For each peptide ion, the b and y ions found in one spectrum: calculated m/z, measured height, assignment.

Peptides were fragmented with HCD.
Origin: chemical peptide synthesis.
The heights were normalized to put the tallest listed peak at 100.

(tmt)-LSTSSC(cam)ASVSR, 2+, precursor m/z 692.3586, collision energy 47
175.119 100 y1
262.151 22 y2
343.254 47 b1
361.219 11 y3
430.286 28 b2
448.251 12 y4
519.289 12 y5
531.334 22 b3
618.366 26 b4
679.319 6 y6
705.398 24 b5
766.351 7 y7
853.383 8 y8
865.429 19 b6
936.466 11 b7
954.431 5 y9
1023.498 9 b8
1041.463 13 y10
1209.598 4 b10

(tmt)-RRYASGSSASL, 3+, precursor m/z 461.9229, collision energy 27
132.102 30 y1
219.134 34 y2
504.283 2 b7++
547.799 19 b8++
583.317 100 b9++
626.833 86 b10++

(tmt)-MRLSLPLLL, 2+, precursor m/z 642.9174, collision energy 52
132.102 17 y1
245.186 17 y2
359.218 100 b4++
361.211 62 b1
415.760 14 b5++
464.286 36 b6++
517.312 48 b2
520.828 3 b7++
630.396 19 b3
717.428 49 b4
830.512 22 b5
927.565 6 b6

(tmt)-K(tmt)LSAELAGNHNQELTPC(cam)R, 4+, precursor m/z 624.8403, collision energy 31
175.119 28 y1
294.218 7 b1++
350.760 3 b2++
394.276 10 b3++
429.794 7 b4++
432.202 41 y3
493.961 34 b10+++
531.975 72 b11+++
533.250 28 y4
550.858 17 b6++
574.661 52 b12+++
577.772 14 y9++
586.376 21 b7++
617.676 45 b13+++
646.334 55 y5
655.370 14 b14+++
671.908 100 b9++
740.438 21 b10++
774.747 10 b17+++
775.377 62 y6
903.435 55 y7
1017.478 41 y8
1342.809 3 b9

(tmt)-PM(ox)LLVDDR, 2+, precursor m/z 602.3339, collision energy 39
175.119 52 y1
290.146 100 y2
405.173 3 y3
474.258 3 b2
504.241 2 y4
587.342 6 b3
617.325 3 y5
700.427 5 b4
730.409 3 y6
799.495 2 b5
914.522 5 b6
1029.549 2 b7

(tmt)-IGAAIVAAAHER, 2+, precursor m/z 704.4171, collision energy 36
175.119 100 y1
304.162 7 y2
343.254 59 b1
400.276 28 b2
441.220 8 y3
471.313 31 b3
512.258 8 y4
542.350 39 b4
552.840 12 b10++
583.295 8 y5
617.361 14 b11++
654.332 15 y6
655.434 38 b5
753.400 22 y7
754.502 21 b6
825.540 24 b7
866.484 15 y8
896.577 24 b8
937.521 22 y9
967.614 28 b9
1008.559 11 y10
1065.580 75 y11